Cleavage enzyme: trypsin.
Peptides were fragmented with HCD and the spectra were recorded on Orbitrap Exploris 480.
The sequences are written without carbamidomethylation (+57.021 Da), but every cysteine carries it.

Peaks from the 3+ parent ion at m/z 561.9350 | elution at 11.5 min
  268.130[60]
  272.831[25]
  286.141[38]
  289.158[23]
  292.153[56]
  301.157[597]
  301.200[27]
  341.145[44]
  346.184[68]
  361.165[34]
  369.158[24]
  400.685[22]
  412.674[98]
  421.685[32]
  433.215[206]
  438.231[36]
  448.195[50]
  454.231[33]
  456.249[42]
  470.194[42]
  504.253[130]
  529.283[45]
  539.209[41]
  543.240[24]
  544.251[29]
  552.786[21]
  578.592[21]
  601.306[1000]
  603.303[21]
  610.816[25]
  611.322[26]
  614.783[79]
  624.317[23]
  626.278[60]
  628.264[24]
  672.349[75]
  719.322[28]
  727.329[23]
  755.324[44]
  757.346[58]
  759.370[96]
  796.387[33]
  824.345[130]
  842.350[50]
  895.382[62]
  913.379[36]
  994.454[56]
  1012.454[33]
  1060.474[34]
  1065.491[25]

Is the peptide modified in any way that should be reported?
No, none to report.

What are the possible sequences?
* VAPSTPAGDESAPASGGGR [very strong, 99%]

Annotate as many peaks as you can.
601.306 -> y7; 301.157 -> y7++; 433.215 -> y5; 504.253 -> y6; 759.370 -> y9; 614.783 -> y14++; 672.349 -> y8; 346.184 -> y4; 268.130 -> internal PST-H2O; 757.346 -> y17++; 994.454 -> b11-H2O; 292.153 -> y7-H2O++; 341.145 -> internal PAGD; 456.249 -> b5; 286.141 -> internal PST; 438.231 -> b5-H2O; 1060.474 -> y12; 796.387 -> b9; 454.231 -> internal PSTPA; 1012.454 -> b11; 1065.491 -> b12-H2O; 289.158 -> y3

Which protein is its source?
Uncharacterized protein (MXAN_3776, Q1D5W5), residues 193 to 211.

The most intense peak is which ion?
m/z 601.306, ion y7, the last 7 residues (PASGGGR), charge 1+.

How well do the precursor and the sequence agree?
The mass error is -1.7 ppm, as the calculated m/z is 561.9359.